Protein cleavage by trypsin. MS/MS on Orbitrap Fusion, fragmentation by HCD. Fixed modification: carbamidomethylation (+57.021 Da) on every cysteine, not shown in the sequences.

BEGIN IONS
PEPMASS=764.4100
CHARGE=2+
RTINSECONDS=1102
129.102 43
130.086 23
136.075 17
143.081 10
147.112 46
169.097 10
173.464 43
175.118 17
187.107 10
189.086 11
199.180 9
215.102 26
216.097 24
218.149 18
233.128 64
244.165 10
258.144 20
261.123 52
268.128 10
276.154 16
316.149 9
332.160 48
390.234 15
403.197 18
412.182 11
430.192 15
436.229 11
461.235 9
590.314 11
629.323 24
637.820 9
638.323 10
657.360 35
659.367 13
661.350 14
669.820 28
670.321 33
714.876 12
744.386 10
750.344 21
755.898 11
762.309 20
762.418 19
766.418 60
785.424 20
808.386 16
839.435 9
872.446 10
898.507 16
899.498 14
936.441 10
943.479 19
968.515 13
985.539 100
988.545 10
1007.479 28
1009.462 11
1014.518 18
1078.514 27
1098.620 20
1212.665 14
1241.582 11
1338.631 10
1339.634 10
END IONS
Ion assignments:
- y1-H2O, 129.102
- y1-NH3, 130.086
- y1, 147.112
- a2, 187.107
- b2, 215.102
- y2-H2O, 258.144
- y2, 276.154
- b3, 316.149
- b4-H2O, 412.182
- b4, 430.192
- y4, 461.235
- y6, 629.323
- y12 2+, 657.360
- y13 2+, 714.876
- parent-NH3 2+, 755.898
- y7, 785.424
- y8, 898.507
- b8, 899.498
- y9-NH3, 968.515
- y9, 985.539
- y10, 1098.620
- y11, 1212.665
Match: VDTNISIRPAGQEK
Chance of being right: 99%
Modifications: none | Elemental formula: C64H110N20O23 | Mass error: +0.1 ppm | Bonds covered: 11 of 13 | Order not fixed by the main ion series: P9-A10, G11-Q12
Probably mixed in: STPYAAQM[+15.9949]AAETAAK (2+), giving b2 189.086, y2 218.149, y4 390.234, y6 590.314, y7 661.350, y8 808.386, y9 936.441, y10 1007.479, y11 1078.514, y12 1241.582, y13 1338.631